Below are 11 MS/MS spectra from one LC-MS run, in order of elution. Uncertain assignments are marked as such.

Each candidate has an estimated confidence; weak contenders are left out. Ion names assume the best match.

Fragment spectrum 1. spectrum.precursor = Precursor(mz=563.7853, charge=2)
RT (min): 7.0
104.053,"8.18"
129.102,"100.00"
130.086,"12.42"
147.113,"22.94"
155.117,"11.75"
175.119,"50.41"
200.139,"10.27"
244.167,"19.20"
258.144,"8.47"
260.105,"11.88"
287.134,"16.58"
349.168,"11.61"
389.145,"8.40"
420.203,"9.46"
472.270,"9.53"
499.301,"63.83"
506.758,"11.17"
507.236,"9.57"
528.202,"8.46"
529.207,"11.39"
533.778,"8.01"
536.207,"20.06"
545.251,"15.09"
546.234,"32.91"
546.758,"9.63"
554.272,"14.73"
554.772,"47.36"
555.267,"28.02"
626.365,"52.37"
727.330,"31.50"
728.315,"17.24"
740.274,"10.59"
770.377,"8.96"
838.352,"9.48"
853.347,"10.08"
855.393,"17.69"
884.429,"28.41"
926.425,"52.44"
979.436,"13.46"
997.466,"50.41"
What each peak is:
* 147.113 = y1
* 420.203 = y4
* 507.236 = y5
* 727.330 = y7
* 855.393 = y8
* 926.425 = y9
* 997.466 = y10
* 200.139 = b2
* 979.436 = b10
* 129.102 = y1-H2O
* 130.086 = y1-NH3
* 258.144 = y2-H2O
* 838.352 = y8-NH3
* 554.272 = precursor-H2O++
* 554.772 = precursor-NH3++
Proposed peptide: KAAQYGSGSEK picked at isotope +1 [firm]
Chemical formula: C47H76N14O18 | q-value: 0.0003 | From protein: Putative asparagine synthetase [glutamine-hydrolyzing] (asnB, Q6LYS0) | Species: Methanococcus maripaludis | Neutral mass: 1125.556 Da (M+1 peak) | Stretches of unproven order: Y5-G6, G8-E10

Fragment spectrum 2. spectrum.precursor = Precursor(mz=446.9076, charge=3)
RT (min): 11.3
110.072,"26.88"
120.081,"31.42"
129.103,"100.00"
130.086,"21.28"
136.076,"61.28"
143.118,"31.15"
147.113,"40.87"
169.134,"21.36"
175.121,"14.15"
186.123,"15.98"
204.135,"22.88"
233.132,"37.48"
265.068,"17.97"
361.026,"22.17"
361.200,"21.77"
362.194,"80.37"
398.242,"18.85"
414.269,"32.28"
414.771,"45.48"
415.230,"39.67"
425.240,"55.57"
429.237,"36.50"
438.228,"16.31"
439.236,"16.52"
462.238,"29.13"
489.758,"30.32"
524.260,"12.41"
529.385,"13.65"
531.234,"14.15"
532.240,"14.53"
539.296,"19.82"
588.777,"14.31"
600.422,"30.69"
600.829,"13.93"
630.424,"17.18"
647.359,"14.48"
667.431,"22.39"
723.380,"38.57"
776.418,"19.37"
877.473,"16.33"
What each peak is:
* 147.113 = y1
* 204.135 = y2
* 776.418 = y7
* 877.473 = y8
* 439.236 = y8++
* 489.758 = y9++
* 539.296 = y10++
* 129.103 = y1-H2O
* 130.086 = y1-NH3
* 186.123 = y2-H2O
* 429.237 = y4-NH3
* 233.132 = a2
* 425.240 = precursor-CH4SO+++
Proposed peptide: M[Oxidation]IVTTSDKIEGK picked at isotope +1 [firm]
Chemical formula: C56H100N14O21S | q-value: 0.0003 | From protein: Heavy metal-binding domain-containing protein (MMP0025, Q6M192) | Species: Methanococcus maripaludis | Neutral mass: 1337.701 Da (M+1 peak) | Stretches of unproven order: M1-I2, S6-E10

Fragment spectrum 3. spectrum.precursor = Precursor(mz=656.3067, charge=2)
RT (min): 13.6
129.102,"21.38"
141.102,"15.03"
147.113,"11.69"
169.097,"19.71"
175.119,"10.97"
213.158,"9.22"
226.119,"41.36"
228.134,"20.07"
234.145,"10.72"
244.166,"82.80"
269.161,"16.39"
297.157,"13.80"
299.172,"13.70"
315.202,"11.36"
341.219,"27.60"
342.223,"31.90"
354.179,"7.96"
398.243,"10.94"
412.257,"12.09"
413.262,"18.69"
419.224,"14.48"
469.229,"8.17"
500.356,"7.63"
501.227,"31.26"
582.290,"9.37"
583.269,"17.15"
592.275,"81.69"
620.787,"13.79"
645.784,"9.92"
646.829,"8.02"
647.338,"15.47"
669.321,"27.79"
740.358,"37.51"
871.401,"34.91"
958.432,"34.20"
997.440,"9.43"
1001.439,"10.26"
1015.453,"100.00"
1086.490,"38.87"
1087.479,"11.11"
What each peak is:
* 147.113 = y1
* 234.145 = y2
* 419.224 = y4
* 582.290 = y5
* 669.321 = y6
* 740.358 = y7
* 871.401 = y8
* 958.432 = y9
* 1015.453 = y10
* 1086.490 = y11
* 592.275 = y12++
* 620.787 = y13++
* 226.119 = b3
* 297.157 = b4
* 354.179 = b5
* 129.102 = y1-H2O
* 997.440 = y10-H2O
* 583.269 = y12-H2O++
* 269.161 = a4
* 141.102 = PA-CO internal
* 169.097 = PA internal
Proposed peptide: AGPAGSMASYNASK [firm]
Chemical formula: C54H86N16O20S | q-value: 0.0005 | From protein: Digeranylgeranylglycerophospholipid reductase (MMP0388, Q6M083) | Species: Methanococcus maripaludis | Neutral mass: 1310.599 Da | Stretches of unproven order: N11-A12

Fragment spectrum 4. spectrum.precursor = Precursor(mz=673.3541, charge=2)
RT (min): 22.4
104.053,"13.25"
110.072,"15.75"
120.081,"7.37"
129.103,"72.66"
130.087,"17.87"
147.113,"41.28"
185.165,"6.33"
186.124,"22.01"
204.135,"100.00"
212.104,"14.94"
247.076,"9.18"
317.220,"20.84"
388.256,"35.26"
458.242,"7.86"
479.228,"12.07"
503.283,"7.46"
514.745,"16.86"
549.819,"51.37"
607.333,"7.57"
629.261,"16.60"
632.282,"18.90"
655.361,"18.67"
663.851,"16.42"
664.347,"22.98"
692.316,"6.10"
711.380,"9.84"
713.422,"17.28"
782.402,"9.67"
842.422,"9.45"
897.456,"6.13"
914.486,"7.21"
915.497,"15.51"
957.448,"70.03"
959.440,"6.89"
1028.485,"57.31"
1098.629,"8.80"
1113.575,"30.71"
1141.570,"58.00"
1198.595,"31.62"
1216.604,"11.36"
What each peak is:
* 147.113 = y1
* 204.135 = y2
* 317.220 = y3
* 388.256 = y4
* 503.283 = y5
* 713.422 = y7
* 1098.629 = y10
* 549.819 = y10++
* 607.333 = y11++
* 247.076 = b2
* 632.282 = b5
* 842.422 = b7
* 957.448 = b8
* 479.228 = b8++
* 1028.485 = b9
* 514.745 = b9++
* 1141.570 = b10
* 1198.595 = b11
* 129.103 = y1-H2O
* 130.087 = y1-NH3
* 186.124 = y2-H2O
* 1113.575 = a10
* 663.851 = precursor-H2O++
* 104.053 = imm(M)
* 664.347 = precursor-H2O++ M+1
Proposed peptide: MDTQRPLDALGK picked at isotope +1 [firm]
Chemical formula: C56H97N17O19S | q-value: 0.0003 | From protein: Putative snRNP Sm-like protein (MMP1148, Q6LY45) | Species: Methanococcus maripaludis | Neutral mass: 1344.694 Da (M+1 peak) | Stretches of unproven order: T3-R5, P6-L7

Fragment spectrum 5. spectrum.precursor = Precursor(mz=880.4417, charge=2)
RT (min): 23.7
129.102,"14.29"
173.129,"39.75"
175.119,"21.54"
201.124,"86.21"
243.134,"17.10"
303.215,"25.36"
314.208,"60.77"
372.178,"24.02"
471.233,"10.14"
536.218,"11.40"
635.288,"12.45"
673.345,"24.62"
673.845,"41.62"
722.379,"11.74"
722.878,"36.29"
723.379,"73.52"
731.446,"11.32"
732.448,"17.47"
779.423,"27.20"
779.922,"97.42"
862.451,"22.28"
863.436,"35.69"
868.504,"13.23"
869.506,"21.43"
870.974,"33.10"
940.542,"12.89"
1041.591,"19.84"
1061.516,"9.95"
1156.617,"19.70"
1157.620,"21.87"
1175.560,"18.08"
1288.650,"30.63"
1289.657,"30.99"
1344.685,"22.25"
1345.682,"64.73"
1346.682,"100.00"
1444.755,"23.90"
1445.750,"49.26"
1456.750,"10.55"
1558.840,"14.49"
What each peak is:
* 1061.516 = y9
* 1175.560 = y10
* 1288.650 = y11
* 243.134 = b2
* 372.178 = b3
* 129.102 = y1-H2O
* 673.345 = y6-NH3
* 1289.657 = y11 M+1
Proposed peptide: LEEVLNEQNTEAEIK picked at isotope +1 [good]
Chemical formula: C74H123N19O30 | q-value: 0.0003 | From protein: DNA polymerase, beta-like region (MMP1230, Q6LXW6) | Species: Methanococcus maripaludis | Neutral mass: 1758.869 Da (M+1 peak) | Stretches of unproven order: L1-E2, E7-K15

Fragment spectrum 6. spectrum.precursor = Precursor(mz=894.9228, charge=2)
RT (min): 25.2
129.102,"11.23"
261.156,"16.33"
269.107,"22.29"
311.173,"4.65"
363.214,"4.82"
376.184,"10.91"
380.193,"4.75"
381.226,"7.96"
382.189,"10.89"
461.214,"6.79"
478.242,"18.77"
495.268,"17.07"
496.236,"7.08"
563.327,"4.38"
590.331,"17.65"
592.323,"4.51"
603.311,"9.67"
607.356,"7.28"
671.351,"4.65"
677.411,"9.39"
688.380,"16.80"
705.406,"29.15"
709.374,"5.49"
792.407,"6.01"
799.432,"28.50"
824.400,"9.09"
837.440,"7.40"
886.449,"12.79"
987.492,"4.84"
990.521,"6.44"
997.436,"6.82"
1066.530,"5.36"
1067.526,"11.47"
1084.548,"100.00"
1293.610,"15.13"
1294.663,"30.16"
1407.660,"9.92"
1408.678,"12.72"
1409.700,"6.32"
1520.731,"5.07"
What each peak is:
* 1293.610 = y11
* 1407.660 = y12
* 1520.731 = y13
* 269.107 = b2
* 382.189 = b3
* 496.236 = b4
Proposed peptide: MHINPMMYSNPAVQR [tentative]
Neutral mass: 1787.831 Da

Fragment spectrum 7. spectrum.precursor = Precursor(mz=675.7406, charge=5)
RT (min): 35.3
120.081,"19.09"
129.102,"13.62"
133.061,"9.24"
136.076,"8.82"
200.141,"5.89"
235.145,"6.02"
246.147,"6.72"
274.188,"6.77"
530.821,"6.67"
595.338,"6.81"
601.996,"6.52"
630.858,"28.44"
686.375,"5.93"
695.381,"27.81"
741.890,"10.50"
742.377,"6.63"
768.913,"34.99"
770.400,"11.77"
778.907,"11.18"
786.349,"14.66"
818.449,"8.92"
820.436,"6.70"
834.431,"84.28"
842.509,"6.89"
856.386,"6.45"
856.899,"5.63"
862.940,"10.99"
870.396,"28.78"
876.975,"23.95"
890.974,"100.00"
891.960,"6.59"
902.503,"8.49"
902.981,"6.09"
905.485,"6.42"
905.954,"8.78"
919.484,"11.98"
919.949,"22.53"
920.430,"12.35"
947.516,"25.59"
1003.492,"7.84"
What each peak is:
* 530.821 = y8++
* 595.338 = y9++
* 630.858 = y10++
* 695.381 = y11++
* 768.913 = y12++
* 818.449 = y13++
* 902.503 = y15++
* 601.996 = y15+++
* 820.436 = y21+++
* 786.349 = b14++
* 870.396 = b16++
* 919.949 = b17++
* 200.141 = y3-NH3++
* 686.375 = y11-H2O++
* 235.145 = a2
* 120.081 = imm(F)
* 136.076 = imm(Y)
Proposed peptide: VYNLDGSEKGDIELPAVFEAEYRPDLIKR with a potassium ion in place of a proton (+37.956 Da) (unlocalised) [tentative]
Neutral mass: 3373.667 Da

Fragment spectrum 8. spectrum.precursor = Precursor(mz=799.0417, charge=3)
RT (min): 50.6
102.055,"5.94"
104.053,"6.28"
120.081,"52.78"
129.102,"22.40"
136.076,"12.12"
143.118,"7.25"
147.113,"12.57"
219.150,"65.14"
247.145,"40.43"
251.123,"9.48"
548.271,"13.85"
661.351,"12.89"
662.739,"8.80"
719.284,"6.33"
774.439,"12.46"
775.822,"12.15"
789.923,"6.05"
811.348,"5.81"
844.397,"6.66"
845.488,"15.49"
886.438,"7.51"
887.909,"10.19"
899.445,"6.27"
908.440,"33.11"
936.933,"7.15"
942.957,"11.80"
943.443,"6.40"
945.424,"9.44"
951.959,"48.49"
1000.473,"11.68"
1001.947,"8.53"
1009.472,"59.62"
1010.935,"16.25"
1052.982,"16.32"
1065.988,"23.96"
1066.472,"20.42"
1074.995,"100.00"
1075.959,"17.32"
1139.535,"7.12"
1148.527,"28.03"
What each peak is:
* 147.113 = y1
* 548.271 = y5
* 661.351 = y6
* 774.439 = y7
* 908.440 = y16++
* 951.959 = y17++
* 1009.472 = y18++
* 1074.995 = y19++
* 1148.527 = y20++
* 247.145 = b2
* 129.102 = y1-H2O
* 899.445 = y16-H2O++
* 942.957 = y17-H2O++
* 943.443 = y17-NH3++
* 1000.473 = y18-H2O++
* 1065.988 = y19-H2O++
* 1066.472 = y19-NH3++
* 1139.535 = y20-H2O++
* 219.150 = a2
* 102.055 = imm(E)
* 104.053 = imm(M)
* 120.081 = imm(F)
* 136.076 = imm(Y)
Proposed peptide: VFMDSPEETYSLLALIGNTEK with a calcium ion in place of two protons (+37.947 Da) (unlocalised) [good]
From protein: Fructose-1,6-bisphosphate aldolase/phosphatase (fbp, Q6M0F4) | Species: Methanococcus maripaludis | Neutral mass: 2394.103 Da

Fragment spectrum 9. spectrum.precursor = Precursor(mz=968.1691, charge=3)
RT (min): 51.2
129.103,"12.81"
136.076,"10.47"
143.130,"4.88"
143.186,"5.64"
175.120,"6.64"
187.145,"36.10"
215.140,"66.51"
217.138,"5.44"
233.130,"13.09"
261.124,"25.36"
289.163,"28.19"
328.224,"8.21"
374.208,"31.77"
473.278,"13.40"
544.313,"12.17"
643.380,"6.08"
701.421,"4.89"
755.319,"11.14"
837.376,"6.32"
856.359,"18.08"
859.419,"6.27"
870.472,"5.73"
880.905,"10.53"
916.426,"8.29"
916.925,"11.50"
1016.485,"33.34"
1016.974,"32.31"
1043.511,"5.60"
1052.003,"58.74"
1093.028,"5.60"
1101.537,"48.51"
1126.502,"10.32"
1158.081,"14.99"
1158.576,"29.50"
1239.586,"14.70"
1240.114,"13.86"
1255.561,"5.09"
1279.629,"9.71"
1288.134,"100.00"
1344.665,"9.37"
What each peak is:
* 175.120 = y1
* 289.163 = y2
* 755.319 = y6
* 856.359 = y7
* 1126.502 = y10
* 837.376 = y15++
* 880.905 = y16++
* 916.426 = y17++
* 1016.485 = y19++
* 1052.003 = y20++
* 1101.537 = y21++
* 1158.081 = y22++
* 1239.586 = y23++
* 1288.134 = y24++
* 1344.665 = y25++
* 215.140 = b2
* 328.224 = b3
* 701.421 = b6
* 1093.028 = y21-NH3++
* 1279.629 = y24-NH3++
* 187.145 = a2
* 233.130 = PY-CO internal
* 261.124 = PY internal
* 374.208 = LPY internal
* 473.278 = PYLV internal
* 544.313 = PYLVA internal
* 643.380 = PYLVAV internal
* 136.076 = imm(Y)
* 916.925 = y17++ M+1
* 1158.576 = y22++ M+1
Proposed peptide: TLLPYLVAVTASSPIVEGNVTGYMDNR with a sodium ion in place of a proton (+21.982 Da); the site is not settled [good]
From protein: Gamma-glutamyl:cysteine ligase YbdK (ATP-grasp superfamily) (MMP0437, Q6M035) | Species: Methanococcus maripaludis | Neutral mass: 2901.485 Da

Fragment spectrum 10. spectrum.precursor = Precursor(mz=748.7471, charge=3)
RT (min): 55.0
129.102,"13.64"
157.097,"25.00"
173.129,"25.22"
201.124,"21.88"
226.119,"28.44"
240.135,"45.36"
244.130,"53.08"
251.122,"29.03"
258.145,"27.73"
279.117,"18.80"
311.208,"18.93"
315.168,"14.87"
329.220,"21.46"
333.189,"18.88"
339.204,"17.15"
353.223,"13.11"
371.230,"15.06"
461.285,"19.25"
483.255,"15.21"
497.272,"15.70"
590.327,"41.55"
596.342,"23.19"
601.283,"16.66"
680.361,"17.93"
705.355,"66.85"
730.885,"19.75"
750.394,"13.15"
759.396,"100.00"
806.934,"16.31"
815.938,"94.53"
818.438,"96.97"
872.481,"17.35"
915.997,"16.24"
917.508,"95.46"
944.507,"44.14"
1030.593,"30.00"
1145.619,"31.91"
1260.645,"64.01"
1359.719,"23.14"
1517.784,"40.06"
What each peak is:
* 333.189 = y3
* 461.285 = y4
* 590.327 = y5
* 705.355 = y6
* 818.438 = y7
* 917.508 = y8
* 1030.593 = y9
* 1145.619 = y10
* 1260.645 = y11
* 1359.719 = y12
* 680.361 = y12++
* 730.885 = y13++
* 1517.784 = y14
* 759.396 = y14++
* 815.938 = y15++
* 872.481 = y16++
* 915.997 = y17++
* 944.507 = y18++
* 157.097 = b2
* 244.130 = b3
* 750.394 = y14-H2O++
* 806.934 = y15-H2O++
* 226.119 = b3-H2O
* 339.204 = b4-H2O
* 483.255 = b6-H2O
* 596.342 = b7-H2O
* 129.102 = a2
* 173.129 = SL-CO internal
* 201.124 = SL internal
* 240.135 = EK-H2O internal
* 258.145 = EK internal
* 315.168 = GSLG internal
* 371.230 = LGSI internal
Proposed peptide: VGSLGSIIGTVDDIVIDEKTGR [firm]
Chemical formula: C96H166N26O35 | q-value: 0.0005 | From protein: PRC-barrel domain-containing protein (MMP0916, Q6LYS2) | Species: Methanococcus maripaludis | Neutral mass: 2243.219 Da | Stretches of unproven order: V1-G2, T20-R22

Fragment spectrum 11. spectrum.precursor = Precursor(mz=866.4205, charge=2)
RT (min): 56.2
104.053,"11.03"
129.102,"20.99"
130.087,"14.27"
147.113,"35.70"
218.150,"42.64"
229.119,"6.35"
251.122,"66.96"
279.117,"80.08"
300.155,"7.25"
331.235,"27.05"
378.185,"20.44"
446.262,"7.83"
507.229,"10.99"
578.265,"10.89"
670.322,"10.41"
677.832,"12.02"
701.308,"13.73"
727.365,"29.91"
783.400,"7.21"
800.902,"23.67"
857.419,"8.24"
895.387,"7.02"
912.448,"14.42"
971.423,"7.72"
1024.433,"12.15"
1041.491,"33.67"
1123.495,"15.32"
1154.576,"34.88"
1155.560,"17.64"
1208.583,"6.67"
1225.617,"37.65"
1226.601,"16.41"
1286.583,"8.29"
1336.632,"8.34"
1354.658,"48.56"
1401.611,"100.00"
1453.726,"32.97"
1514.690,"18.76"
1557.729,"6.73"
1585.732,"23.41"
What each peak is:
* 147.113 = y1
* 218.150 = y2
* 331.235 = y3
* 446.262 = y4
* 912.448 = y8
* 1041.491 = y9
* 1154.576 = y10
* 1225.617 = y11
* 1354.658 = y12
* 677.832 = y12++
* 1453.726 = y13
* 727.365 = y13++
* 800.902 = y14++
* 279.117 = b2
* 378.185 = b3
* 507.229 = b4
* 578.265 = b5
* 971.423 = b8
* 1286.583 = b11
* 1401.611 = b12
* 1514.690 = b13
* 1585.732 = b14
* 129.102 = y1-H2O
* 130.087 = y1-NH3
* 1208.583 = y11-NH3
* 251.122 = a2
* 1557.729 = a14
* 857.419 = precursor-H2O++
* 229.119 = VE internal
* 300.155 = VEA internal
* 104.053 = imm(M)
Proposed peptide: MFVEALEEIAMDIAK plus a sodium ion in place of a proton (+21.982 Da), site not determined [good]
From protein: Archaeal histone A (HMmA, Q6M085) | Species: Methanococcus maripaludis | Neutral mass: 1730.826 Da

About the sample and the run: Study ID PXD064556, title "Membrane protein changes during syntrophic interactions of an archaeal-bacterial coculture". Species in the dataset: Nitratidesulfovibrio vulgaris str. Hildenborough and Methanococcus maripaludis S2. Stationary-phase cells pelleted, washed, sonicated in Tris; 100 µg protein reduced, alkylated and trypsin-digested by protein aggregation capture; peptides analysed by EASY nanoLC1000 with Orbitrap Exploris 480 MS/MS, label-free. Digest: trypsin. The measurements used Orbitrap Exploris 480 as the mass spectrometer and HCD for fragmentation.